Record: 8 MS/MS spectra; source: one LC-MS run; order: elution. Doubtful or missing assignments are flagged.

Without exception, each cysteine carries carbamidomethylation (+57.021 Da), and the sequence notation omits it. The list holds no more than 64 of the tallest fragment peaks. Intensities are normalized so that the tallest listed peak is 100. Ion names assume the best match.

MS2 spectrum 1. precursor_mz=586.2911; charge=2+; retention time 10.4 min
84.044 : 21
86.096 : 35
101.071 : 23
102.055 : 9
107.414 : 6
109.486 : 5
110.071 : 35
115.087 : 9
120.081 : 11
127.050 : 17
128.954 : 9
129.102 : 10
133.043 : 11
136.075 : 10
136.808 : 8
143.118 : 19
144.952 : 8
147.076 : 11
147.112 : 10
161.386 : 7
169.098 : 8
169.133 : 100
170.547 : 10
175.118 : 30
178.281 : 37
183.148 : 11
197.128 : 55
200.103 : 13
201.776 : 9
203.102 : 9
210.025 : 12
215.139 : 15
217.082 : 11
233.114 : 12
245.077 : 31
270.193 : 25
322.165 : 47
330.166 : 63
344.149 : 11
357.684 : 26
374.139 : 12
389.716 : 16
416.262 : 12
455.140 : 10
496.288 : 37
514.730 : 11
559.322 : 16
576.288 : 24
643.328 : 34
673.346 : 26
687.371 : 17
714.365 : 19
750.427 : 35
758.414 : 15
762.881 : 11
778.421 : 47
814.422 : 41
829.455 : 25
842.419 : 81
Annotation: 233.114 -> y(2) +VD | 330.166 -> y(3) +P | 270.193 -> b(2) +RL | 496.288 -> b(4) +PE | 643.328 -> b(5) +M(ox) | 322.165 -> b(5)++ | 714.365 -> b(6) +A | 357.684 -> b(6)++ | 842.419 -> b(7) +Q | 778.421 -> b(7)-CH4SO | 814.422 -> a(7) | 374.139 -> internal PEM(ox) | 84.044 -> immonium E-H2O | 86.096 -> immonium L/I | 101.071 -> immonium Q | 102.055 -> immonium E
Sequence: RLPEM(ox)AQPVD
Probability: 99%
Next best: none found
Mods: oxidation on M5 | Explained intensity: 41% | Precursor neutral mass: 1170.568 Da

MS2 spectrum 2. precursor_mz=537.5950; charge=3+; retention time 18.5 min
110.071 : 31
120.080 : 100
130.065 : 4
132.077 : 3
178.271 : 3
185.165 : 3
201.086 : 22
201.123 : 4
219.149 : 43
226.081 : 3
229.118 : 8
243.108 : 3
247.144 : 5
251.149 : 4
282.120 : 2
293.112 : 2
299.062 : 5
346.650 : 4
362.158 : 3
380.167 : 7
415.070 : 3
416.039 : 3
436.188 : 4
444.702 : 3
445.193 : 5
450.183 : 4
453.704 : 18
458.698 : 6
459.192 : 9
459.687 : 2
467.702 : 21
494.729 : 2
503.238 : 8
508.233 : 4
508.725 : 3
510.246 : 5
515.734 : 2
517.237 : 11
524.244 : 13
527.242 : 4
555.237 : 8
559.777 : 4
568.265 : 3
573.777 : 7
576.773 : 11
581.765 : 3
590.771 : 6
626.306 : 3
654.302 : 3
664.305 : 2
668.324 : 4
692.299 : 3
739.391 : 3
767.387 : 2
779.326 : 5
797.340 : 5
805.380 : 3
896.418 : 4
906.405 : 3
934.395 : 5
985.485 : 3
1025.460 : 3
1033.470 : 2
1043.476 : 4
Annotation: none made
Sequence: no reliable match
Precursor neutral mass: 1609.763 Da

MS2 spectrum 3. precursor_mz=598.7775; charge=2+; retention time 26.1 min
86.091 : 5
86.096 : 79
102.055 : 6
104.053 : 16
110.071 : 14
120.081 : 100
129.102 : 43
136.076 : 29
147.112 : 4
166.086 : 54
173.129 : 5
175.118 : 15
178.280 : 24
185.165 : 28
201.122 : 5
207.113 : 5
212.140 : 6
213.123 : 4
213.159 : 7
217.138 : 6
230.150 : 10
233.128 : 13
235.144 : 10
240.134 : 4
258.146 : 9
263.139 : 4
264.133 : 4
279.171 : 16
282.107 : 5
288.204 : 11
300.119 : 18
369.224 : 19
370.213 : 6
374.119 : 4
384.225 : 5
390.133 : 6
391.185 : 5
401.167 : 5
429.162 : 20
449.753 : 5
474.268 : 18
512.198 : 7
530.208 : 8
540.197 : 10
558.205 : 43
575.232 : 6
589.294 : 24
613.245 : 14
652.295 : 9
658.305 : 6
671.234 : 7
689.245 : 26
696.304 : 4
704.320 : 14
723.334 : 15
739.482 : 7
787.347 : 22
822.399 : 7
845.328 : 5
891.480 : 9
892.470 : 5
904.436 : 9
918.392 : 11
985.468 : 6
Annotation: 166.086 -> y(1) +F | 279.171 -> y(2) +L | 230.150 -> b(2) +TK | 658.305 -> b(6) | 787.347 -> b(7) +E | 918.392 -> b(8) +M | 212.140 -> b(2)-H2O | 213.123 -> b(2)-NH3 | 282.107 -> internal PSD-H2O | 300.119 -> internal PSD | 374.119 -> internal DEE | 390.133 -> internal EEM | 429.162 -> internal PSDE | 558.205 -> internal PSDEE | 689.245 -> internal PSDEEM | 86.096 -> immonium L/I | 102.055 -> immonium E | 104.053 -> immonium M | 120.081 -> immonium F
Sequence: TKPSDEEMLF
Probability: 99%
Next best: none found
Mods: none | Explained intensity: 49% | Precursor neutral mass: 1195.540 Da

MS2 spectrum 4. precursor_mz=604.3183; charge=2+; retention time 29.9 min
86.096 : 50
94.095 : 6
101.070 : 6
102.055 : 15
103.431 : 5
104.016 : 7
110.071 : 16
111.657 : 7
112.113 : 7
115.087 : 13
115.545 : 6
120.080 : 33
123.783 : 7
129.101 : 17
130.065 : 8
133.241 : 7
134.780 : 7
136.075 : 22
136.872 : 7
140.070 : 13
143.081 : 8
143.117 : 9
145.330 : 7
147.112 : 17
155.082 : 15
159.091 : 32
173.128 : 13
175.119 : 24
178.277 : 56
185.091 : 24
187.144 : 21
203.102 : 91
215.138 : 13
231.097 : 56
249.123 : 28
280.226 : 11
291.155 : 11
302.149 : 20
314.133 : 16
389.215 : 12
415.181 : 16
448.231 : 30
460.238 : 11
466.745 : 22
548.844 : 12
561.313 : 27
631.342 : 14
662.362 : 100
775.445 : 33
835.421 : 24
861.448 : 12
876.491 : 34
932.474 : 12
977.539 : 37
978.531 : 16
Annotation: 175.119 -> y(1) +R | 448.231 -> y(3) +SW | 561.313 -> y(4) +I | 662.362 -> y(5) +T | 775.445 -> y(6) +I | 876.491 -> y(7) +T | 977.539 -> y(8) +T | 231.097 -> b(2) +TE | 314.133 -> b(3)-H2O | 415.181 -> b(4)-H2O | 203.102 -> a(2) | 187.144 -> internal TI-CO | 215.138 -> internal TI | 86.096 -> immonium L/I | 102.055 -> immonium E | 159.091 -> immonium W
Sequence: TETTITISWR
Probability: 99%
Next best: none found
Mods: none | Explained intensity: 52% | Precursor neutral mass: 1206.622 Da

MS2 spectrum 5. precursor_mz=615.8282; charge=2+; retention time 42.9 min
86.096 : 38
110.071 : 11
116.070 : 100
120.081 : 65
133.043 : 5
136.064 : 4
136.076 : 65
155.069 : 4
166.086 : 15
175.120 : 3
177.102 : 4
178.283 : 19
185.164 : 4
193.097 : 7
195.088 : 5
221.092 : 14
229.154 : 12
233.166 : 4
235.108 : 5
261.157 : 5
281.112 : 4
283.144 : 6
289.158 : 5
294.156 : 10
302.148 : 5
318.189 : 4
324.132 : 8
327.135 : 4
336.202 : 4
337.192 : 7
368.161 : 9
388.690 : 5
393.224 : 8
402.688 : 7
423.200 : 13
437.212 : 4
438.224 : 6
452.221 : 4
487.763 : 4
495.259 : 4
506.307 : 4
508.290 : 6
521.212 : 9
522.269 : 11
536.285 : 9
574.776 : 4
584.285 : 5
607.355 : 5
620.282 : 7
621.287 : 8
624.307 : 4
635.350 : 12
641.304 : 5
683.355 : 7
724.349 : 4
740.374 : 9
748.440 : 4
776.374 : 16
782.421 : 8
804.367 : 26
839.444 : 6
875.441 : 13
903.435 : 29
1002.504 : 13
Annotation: 116.070 -> y(1) +P | 229.154 -> y(2) +I | 221.092 -> b(2) +YG | 368.161 -> b(3) +F | 804.367 -> b(7) | 402.688 -> b(7)++ | 903.435 -> b(8) +V | 452.221 -> b(8)++ | 1002.504 -> b(9) +V | 193.097 -> a(2) | 776.374 -> a(7) | 875.441 -> a(8) | 195.088 -> internal GH | 294.156 -> internal GHV | 324.132 -> internal EGH | 336.202 -> internal HVV | 393.224 -> internal GHVV | 423.200 -> internal EGHV | 437.212 -> internal IEGH | 86.096 -> immonium L/I | 110.071 -> immonium H | 120.081 -> immonium F | 136.076 -> immonium Y
Sequence: YGFIEGHVVIP
Probability: 98%
Next best: none found
Mods: none | Explained intensity: 66% | Precursor neutral mass: 1229.642 Da

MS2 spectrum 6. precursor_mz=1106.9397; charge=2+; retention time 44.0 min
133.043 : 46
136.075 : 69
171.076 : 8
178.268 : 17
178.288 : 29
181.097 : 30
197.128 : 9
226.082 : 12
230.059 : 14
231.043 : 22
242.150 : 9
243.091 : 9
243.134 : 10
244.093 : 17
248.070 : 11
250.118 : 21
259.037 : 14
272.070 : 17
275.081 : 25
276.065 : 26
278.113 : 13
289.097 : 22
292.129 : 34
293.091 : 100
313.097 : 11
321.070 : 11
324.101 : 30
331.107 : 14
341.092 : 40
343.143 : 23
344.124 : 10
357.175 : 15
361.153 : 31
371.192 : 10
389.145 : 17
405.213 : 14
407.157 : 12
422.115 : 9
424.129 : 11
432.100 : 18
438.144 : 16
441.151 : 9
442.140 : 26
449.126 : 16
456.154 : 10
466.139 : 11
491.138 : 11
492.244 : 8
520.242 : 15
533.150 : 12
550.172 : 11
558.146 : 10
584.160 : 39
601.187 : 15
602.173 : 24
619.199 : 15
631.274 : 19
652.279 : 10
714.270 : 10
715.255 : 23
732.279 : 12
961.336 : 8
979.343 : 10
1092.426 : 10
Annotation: 293.091 -> y(2) +CN | 456.154 -> y(3) +Y | 289.097 -> b(2) +QC | 449.126 -> b(3) +C | 550.172 -> b(4) +T | 275.081 -> y(2)-H2O | 276.065 -> y(2)-NH3 | 438.144 -> y(3)-H2O | 272.070 -> b(2)-NH3 | 432.100 -> b(3)-NH3 | 533.150 -> b(4)-NH3 | 619.199 -> b(5)-H2O | 732.279 -> b(6)-H2O | 979.343 -> b(8)-H2O | 1092.426 -> b(9)-H2O | 343.143 -> internal SIC-H2O | 357.175 -> internal LEN | 361.153 -> internal SIC | 371.192 -> internal QLE | 389.145 -> internal ENY-H2O | 405.213 -> internal LYQ | 407.157 -> internal ENY | 422.115 -> internal CCT | 492.244 -> internal SLYQ | 520.242 -> internal LENY | 133.043 -> immonium C(cam) | 136.075 -> immonium Y
Sequence: QCCTSICSLYQLENYCN
Probability: 90%
Next best: none found
Mods: only the fixed ones | Explained intensity: 48% | Precursor neutral mass: 2211.865 Da

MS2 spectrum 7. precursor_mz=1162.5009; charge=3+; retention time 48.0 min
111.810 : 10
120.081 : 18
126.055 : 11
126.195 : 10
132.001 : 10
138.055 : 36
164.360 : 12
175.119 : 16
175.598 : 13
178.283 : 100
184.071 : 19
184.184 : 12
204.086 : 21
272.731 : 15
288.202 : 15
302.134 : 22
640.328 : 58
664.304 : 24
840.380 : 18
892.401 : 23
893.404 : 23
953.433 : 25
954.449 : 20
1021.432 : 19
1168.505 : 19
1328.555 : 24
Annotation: 175.119 -> y(1) +R | 288.202 -> y(2) +I | 664.304 -> y(5) +SCE | 892.401 -> y(7) +NN | 1021.432 -> y(8) +E | 1168.505 -> y(9) +F | 1328.555 -> y(10) +C | 302.134 -> b(3) +TAE | 840.380 -> b(7) | 953.433 -> b(8) +L | 120.081 -> immonium F | 893.404 -> y(7) M+1
Sequence: TAEIQHCLVNAGDVGCGVFECFENNSCEIR
Probability: 90%
Next best: none found
Mods: only the fixed ones | Explained intensity: 42% | Precursor neutral mass: 3484.481 Da

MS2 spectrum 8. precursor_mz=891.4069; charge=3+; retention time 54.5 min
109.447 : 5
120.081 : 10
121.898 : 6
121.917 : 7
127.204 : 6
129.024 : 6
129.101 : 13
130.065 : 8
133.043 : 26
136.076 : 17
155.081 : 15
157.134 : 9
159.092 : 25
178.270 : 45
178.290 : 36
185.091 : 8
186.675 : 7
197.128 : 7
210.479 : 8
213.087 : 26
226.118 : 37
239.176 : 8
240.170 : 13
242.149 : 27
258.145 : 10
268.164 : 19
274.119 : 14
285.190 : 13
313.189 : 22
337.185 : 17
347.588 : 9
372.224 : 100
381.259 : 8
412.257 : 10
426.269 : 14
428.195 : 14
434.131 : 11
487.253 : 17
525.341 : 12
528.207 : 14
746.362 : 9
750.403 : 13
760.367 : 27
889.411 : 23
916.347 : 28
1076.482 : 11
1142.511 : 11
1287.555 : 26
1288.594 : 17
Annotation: 372.224 -> y(3) +PQK | 487.253 -> y(4) +D | 760.367 -> y(6) +SW | 889.411 -> y(7) +E | 1287.555 -> y(10) +PDW | 242.149 -> b(3) +ALG | 313.189 -> b(4) +A | 426.269 -> b(5) +L | 525.341 -> b(6) +V | 129.101 -> y(1)-H2O | 258.145 -> y(2)-NH3 | 157.134 -> a(2) | 226.118 -> internal APG | 268.164 -> internal PGL | 428.195 -> internal PGLC | 528.207 -> internal PDWE | 133.043 -> immonium C(cam) | 159.092 -> immonium W
Sequence: ALGALVDSCAPGLCPDWESWDPQK
Probability: 90%
Next best: none found
Mods: only the fixed ones | Explained intensity: 52% | Precursor neutral mass: 2671.199 Da

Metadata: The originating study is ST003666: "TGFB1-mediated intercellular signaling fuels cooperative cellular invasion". Organism of origin: Homo sapiens. Sample details: material: conditioned medium; strain: leader subpopulation. The enzyme used for digestion was trypsin. Recorded with HCD fragmentation (instrument: Thermo Orbitrap Fusion Lumos Tribrid).